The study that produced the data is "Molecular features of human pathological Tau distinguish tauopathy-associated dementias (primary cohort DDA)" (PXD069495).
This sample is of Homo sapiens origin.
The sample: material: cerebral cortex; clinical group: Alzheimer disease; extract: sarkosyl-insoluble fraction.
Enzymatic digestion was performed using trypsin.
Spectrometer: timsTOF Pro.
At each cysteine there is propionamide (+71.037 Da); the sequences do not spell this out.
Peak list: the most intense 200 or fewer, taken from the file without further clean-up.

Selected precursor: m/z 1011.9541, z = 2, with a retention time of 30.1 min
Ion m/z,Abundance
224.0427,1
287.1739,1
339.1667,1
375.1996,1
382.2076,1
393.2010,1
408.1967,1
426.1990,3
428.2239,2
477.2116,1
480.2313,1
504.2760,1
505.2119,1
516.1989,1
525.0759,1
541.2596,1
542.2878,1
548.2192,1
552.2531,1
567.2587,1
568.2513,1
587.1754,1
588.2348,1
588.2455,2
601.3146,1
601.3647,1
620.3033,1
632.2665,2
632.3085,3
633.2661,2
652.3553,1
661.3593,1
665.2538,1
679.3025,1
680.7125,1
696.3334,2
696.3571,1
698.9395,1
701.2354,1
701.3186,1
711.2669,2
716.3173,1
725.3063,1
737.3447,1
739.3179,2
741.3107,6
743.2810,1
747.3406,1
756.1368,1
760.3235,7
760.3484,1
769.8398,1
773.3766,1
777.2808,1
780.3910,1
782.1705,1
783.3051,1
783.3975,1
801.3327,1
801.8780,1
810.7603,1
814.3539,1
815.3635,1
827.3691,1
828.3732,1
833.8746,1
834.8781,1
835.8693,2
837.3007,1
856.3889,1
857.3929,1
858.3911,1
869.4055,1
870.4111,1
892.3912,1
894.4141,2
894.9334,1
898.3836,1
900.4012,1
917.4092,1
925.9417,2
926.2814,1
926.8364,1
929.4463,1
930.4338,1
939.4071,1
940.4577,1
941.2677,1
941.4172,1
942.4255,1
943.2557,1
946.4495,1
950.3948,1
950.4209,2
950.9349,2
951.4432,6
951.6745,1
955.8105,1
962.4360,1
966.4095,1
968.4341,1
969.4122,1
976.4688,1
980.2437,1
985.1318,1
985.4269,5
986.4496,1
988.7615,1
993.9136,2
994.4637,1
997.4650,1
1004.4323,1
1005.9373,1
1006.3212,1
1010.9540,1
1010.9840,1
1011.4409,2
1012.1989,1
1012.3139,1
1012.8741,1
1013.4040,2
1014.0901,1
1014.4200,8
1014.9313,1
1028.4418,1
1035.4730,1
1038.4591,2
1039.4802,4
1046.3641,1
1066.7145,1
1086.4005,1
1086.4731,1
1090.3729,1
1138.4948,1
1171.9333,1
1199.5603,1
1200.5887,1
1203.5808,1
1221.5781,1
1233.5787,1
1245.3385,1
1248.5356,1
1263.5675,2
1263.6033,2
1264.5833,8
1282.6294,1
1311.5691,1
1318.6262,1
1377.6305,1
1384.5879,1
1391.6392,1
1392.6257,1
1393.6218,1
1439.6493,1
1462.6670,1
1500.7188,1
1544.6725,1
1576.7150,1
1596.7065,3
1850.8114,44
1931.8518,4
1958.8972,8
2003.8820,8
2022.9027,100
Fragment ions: 480.2313 y_4 | 567.2587 y_5 | 741.3107 y_6 | 941.4172 y_8 | 1038.4591 y_9 | 1263.5675 y_11 | 1391.6392 y_12 | 696.3334 y_12^2 | 769.8398 y_13^2 | 833.8746 y_15^2 | 1850.8114 y_17 | 632.2665 b_7 | 760.3235 b_8 | 857.3929 b_9 | 985.4269 b_10 | 1282.6294 b_13 | 917.4092 y_17-NH3^2 | 339.1667 b_4-H2O | 1264.5833 b_13-H2O | 1439.6493 b_14-NH3 | 2022.9027 precursor | 588.2455 int PSAGM[Oxidation]Q | 858.3911 b_9 iso1 | 942.4255 y_8 iso1
Peptide call: TAPSAGM[Oxidation]QPQPSLCSSAM[Oxidation]R - 0.90
Mods: oxidation on M7 and oxidation on M18
Calculated mass: 2021.8969 Da
Explained intensity: 52%
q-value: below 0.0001
Measured neutral mass: 2021.894 Da